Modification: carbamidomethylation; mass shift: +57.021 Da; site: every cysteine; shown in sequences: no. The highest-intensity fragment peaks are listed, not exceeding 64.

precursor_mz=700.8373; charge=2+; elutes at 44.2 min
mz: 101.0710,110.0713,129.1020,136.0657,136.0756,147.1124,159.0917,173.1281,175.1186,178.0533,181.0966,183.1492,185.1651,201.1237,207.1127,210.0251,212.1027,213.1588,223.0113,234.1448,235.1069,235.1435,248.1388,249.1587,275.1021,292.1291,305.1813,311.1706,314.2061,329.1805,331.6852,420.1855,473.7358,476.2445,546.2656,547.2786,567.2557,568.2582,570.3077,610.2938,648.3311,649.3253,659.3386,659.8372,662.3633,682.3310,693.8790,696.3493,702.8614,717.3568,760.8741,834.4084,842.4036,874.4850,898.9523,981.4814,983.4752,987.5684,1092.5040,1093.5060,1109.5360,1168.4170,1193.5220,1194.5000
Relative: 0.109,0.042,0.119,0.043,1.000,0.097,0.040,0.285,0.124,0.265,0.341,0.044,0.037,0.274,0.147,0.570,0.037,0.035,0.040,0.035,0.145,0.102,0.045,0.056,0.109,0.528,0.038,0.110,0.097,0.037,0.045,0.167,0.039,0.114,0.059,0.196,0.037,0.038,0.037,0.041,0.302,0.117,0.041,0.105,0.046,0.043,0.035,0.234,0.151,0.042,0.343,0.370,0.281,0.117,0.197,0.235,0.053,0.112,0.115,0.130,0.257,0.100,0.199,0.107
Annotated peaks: y1 147.1124, y2 234.1448, y3 305.1813, y5 476.2445, y6 547.2786, y7 648.3311, y8 834.4084, y9 981.4814, y10 1109.5360, b2 292.1291, b3 420.1855, b4 567.2557, y1-H2O 129.1020, y10-NH3 1092.5040, y10-H2O²⁺ 546.2656, y11-H2O²⁺ 610.2938, b2-NH3 275.1021, immonium Q 101.0710, immonium Y 136.0756, immonium W 159.0917, y10-NH3+i 1093.5060
Candidates:
  YQQFWTAGNASK - probable, 90%
PTMs: none
Theoretical neutral mass: 1399.6521 Da
Error: +5.7 ppm
Cleavages seen: 9 of 11
From protein: Fructose-bisphosphate aldolase class 2 (fbaA, Q55664)
Protein's organism: Synechocystis sp.

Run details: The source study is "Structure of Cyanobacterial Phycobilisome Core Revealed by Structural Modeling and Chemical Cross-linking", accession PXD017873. Sample from Synechocystis sp. PCC 6803 substr. GT-S. Recorded for this sample: treatment: BS3 chemical cross-linking. Proteolytic enzyme: trypsin. Data were collected on Q Exactive HF.